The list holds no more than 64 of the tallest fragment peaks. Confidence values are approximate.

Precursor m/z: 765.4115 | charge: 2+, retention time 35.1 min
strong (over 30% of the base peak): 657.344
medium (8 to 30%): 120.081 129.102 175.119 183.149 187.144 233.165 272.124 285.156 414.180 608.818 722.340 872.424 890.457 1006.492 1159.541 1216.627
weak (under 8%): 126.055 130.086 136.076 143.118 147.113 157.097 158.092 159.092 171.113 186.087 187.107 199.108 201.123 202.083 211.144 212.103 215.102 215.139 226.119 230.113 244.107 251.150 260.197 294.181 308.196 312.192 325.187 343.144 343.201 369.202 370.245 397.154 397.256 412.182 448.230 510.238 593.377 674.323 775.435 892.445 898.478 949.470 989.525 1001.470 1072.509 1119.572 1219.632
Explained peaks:
175.12: y1 +R
775.44: y7
890.46: y8 +N[Deamidated]
989.53: y9 +V
199.11: b2 +TP
312.19: b3 +I
158.09: y1-NH3
294.18: b3-H2O
171.11: a2
325.19: int ITQ-H2O
343.20: int ITQ
Best hit: TPITQVN[Deamidated]EVTGTLR
P(correct): 0.75
Also possible: anything else [0.25]
Neutral mass: 1528.808 Da

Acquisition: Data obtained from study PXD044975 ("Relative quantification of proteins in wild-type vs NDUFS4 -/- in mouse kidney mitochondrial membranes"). Species of origin: Mus musculus. Recorded for this sample: material: kidney mitochondrial membranes; genotype: wild type; health: healthy; time: age 4-5 weeks. The digestion used trypsin. Tandem mass spectra were obtained on Q Exactive HF by means of HCD fragmentation.